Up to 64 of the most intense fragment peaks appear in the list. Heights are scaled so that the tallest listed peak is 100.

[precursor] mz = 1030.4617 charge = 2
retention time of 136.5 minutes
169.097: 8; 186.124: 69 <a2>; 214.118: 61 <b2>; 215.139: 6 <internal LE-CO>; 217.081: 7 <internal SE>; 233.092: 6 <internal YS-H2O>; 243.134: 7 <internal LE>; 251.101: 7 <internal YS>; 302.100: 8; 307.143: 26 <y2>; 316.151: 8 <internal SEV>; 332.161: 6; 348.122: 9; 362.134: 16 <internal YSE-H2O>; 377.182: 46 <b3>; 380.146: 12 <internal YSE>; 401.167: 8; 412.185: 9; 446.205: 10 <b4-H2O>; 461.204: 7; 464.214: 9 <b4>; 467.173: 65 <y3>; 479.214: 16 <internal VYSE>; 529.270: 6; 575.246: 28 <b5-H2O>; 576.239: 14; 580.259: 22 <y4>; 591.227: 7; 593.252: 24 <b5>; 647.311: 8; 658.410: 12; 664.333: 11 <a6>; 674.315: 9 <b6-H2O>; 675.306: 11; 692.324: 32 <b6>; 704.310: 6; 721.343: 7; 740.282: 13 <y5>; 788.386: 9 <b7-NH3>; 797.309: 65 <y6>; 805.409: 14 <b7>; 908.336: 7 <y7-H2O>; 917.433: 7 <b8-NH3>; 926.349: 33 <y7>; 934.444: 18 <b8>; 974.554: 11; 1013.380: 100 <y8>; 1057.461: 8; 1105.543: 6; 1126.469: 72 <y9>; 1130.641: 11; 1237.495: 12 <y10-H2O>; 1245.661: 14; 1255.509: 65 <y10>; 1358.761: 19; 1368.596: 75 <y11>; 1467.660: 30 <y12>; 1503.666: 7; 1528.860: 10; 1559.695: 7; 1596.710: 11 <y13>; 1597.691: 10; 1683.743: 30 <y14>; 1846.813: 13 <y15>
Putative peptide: NVYSEVLELSEGC(+57.02)IC(+57.02)C(+57.02)K
How sure: 0.99
PTMs: carbamidomethylation on C13, carbamidomethylation on C15 and carbamidomethylation on C16; Precursor mass error: +1.4 ppm; Matched intensity: 82%; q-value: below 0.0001; From protein: Cobalamin synthesis related protein CobW (cobW, O66539); Position in protein: 51-67; Residues whose order the peaks leave open: N1-V2, C16-K17

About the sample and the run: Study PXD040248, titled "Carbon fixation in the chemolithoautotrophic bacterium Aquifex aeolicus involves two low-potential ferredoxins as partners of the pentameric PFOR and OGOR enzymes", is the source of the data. The specimen is from Aquifex aeolicus. Conditions of this sample: strain: VF5; material: cells; medium: SME mineral medium with thiosulfate under H2/CO2; time: late exponential phase; extract: total protein extract (5% SDS), S-Trap digestion. Peptides were produced with trypsin as the protease. The fragmentation method was HCD, and the measurements were made on Q Exactive.